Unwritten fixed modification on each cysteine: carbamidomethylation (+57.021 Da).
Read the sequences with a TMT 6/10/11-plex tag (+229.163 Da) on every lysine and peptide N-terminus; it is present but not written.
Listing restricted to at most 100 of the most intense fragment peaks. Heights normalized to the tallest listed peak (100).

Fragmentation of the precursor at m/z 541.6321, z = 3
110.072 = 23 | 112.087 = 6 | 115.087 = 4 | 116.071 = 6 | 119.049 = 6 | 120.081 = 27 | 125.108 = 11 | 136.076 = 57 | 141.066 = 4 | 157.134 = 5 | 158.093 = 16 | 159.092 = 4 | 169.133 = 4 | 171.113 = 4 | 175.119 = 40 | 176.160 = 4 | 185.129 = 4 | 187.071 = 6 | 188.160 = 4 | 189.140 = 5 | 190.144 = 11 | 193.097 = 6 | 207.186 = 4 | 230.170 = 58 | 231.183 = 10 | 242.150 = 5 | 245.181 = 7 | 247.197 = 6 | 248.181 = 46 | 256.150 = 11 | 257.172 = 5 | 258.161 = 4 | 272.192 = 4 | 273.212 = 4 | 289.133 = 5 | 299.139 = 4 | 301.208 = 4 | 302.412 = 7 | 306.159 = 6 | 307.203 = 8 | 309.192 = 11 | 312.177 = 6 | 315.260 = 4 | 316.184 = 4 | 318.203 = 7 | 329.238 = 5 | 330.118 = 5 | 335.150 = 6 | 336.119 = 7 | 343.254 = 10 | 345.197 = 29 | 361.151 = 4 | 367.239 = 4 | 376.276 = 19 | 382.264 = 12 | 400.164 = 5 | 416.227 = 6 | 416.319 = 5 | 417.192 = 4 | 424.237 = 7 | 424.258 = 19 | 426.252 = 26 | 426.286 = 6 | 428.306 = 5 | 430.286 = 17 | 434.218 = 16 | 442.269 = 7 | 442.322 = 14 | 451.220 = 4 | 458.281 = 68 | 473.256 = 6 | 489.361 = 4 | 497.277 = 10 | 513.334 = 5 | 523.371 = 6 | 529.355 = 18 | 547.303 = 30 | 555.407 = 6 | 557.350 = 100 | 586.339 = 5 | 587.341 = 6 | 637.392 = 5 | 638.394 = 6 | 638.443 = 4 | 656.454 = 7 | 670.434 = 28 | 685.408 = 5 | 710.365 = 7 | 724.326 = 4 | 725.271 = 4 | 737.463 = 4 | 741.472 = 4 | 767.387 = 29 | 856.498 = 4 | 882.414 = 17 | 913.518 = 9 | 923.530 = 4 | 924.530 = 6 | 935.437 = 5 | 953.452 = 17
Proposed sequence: DLVIADGYLQMR (confidence 99%)
Modifications: only the fixed ones
Error: +2.7 ppm
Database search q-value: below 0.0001
Order taken from the database: none
Ion assignments:
ion	m/z
Imm-R-NH3	112.087
Imm-Y	136.076
internal IA-CO	157.134
y1-NH3	158.093
y1	175.119
internal IA	185.129
internal AD	187.071
intact tag	230.170
internal LQ	242.150
y2-NH3	289.133
y2	306.159
internal DGY	336.119
b1	345.197
y3-NH3	417.192
a2	430.286
y3	434.218
b2	458.281
a3	529.355
y4	547.303
b3	557.350
b4	670.434
y5	710.365
b5	741.472
y6	767.387
b6	856.498
y7	882.414
b7	913.518
y8-H2O	935.437
y8	953.452

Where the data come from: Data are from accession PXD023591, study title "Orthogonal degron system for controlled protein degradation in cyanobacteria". The analysed material came from Synechococcus elongatus PCC 7942 = FACHB-805. The sample: strain: PCC 7942; method: TMT labelling, nanoLC-MS/MS Q Exactive HF-X, HCD DDA; mixed conditions: uninduced, 2 h induced, 4 h induced degron system (3 replicates each). Peptides were produced with trypsin as the protease.